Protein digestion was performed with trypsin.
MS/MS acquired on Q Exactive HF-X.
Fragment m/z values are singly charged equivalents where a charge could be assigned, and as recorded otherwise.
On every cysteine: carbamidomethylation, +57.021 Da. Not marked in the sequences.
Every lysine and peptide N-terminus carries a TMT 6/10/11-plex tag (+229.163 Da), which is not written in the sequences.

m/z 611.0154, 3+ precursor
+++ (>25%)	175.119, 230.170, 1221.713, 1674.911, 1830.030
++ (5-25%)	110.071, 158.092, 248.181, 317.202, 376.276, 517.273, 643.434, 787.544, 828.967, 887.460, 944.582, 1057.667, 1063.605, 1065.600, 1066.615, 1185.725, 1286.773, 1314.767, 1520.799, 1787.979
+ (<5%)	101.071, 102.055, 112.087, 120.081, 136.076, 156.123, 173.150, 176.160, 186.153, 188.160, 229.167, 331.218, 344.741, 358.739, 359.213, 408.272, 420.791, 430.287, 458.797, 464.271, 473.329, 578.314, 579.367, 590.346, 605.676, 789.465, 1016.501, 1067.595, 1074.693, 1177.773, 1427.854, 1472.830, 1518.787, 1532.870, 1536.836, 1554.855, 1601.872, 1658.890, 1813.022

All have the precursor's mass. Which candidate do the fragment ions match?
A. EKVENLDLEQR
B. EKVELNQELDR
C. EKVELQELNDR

Answer: C
Matched fragment ions of the b and y series: 9 for A, 10 for B and 14 for C.

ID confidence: near certain
Ion assignments:
mz,ion
175.119,y1
517.273,y4
887.460,y7
1016.501,y8
1472.830,y10
359.213,b1
358.739,b2++
408.272,b3++
944.582,b4
1057.667,b5
1185.725,b6
1314.767,b7
1427.854,b8
828.967,b10++
158.092,y1-NH3
331.218,a1
787.544,a3
1286.773,a7
101.071,imm Q
102.055,imm E
112.087,imm R-NH3
230.170,cleaved tag